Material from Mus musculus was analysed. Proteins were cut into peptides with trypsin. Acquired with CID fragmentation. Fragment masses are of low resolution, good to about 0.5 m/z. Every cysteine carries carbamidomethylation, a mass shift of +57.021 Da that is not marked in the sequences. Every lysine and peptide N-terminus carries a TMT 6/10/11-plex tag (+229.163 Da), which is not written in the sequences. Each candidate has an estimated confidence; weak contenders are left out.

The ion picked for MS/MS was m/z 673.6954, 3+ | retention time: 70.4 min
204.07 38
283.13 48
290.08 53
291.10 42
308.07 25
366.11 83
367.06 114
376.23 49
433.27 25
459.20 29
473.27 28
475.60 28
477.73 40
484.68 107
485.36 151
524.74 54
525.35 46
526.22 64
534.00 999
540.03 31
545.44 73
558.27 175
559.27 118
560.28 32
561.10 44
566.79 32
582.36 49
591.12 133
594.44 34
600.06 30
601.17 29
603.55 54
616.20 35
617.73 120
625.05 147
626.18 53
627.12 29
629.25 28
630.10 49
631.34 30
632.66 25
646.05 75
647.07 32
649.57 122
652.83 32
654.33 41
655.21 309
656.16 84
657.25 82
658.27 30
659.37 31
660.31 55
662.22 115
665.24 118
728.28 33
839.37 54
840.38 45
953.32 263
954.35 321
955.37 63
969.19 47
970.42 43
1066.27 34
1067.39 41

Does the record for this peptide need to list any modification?
Yes, specifically phosphorylation on S15.

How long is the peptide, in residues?
Length: 17 residues.

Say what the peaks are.
y1 at 376.23, y2 at 433.27, y3 at 600.06, y5 at 728.28, y8^2 at 485.36, y9^2 at 534.00, y10^2 at 591.12, b3 at 459.20, b4 at 558.27, b7 at 839.37, b8 at 953.32, y9-H3PO4^2 at 484.68, y11-NH3^2 or y11-H2O^2 at 617.73

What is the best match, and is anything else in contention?
#1 GATVLPANPPGSAGS(ph)GK	0.98